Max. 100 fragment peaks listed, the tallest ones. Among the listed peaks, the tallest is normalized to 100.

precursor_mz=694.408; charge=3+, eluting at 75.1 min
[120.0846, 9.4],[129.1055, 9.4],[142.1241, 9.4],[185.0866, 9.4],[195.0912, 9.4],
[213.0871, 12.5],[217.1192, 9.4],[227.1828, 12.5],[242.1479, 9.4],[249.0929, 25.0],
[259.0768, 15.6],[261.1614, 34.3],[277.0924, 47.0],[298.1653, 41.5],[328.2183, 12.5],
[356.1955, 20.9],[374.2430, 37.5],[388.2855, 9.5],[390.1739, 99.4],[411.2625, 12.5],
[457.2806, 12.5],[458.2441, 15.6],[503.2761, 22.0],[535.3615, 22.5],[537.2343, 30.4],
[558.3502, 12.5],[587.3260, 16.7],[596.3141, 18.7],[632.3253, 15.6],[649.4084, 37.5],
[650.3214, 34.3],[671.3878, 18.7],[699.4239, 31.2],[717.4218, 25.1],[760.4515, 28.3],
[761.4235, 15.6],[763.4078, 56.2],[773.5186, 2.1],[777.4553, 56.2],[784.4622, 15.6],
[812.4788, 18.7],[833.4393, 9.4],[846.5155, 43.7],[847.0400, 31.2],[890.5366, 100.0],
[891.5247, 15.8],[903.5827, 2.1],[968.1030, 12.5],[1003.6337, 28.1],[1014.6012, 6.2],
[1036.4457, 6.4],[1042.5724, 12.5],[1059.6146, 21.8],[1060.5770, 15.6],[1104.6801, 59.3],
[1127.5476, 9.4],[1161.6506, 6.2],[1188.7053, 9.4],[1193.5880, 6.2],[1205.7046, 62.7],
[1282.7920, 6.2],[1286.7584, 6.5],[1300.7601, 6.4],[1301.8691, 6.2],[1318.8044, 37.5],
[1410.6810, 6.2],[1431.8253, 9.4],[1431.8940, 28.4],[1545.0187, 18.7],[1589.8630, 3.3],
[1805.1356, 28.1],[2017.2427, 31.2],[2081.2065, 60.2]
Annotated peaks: y1-H2O+ = 129.11, b2-CH4SO+ = 213.09, internal LQ = 242.15, a2+ = 249.09, b2-H2O+ = 259.08, internal LF = 261.16, b2+ = 277.09, internal ILT = 328.22, internal LQN = 356.20, internal LFL = 374.24, y3+ = 388.29, b3+ = 390.17, y4+ = 535.36, b4+ = 537.23, b5-H2O+ = 632.33, y5+ = 649.41, b5+ = 650.32, y6-NH3+ = 760.45, b6+ = 763.41, y6+ = 777.46, y14++ = 846.52, y7+ = 890.54, y7+ isotope = 891.52, y8+ = 1003.63, b9-CH4SO+ = 1014.60, b9-H2O+ = 1060.58, y9+ = 1104.68, y10-NH3+ = 1188.71, y10+ = 1205.70, b11-H2O+ = 1286.76, y11-H2O+ = 1300.76, y11+ = 1318.80, y12+ = 1431.89, y13+ = 1545.02, y15+ = 1805.14, p+ = 2081.21
Candidate: M[+15.9949]ELFLILTTILQNFKLK (prob. 0.99)
Modifications: oxidation on M1; Chemical formula: C99H165N21O25S; Calculated monoisotopic mass: 2080.2006 Da; Intensity explained: 69%; Order taken from the database: M1-E2, K15-K17

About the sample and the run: Proteins were subjected to digestion with trypsin.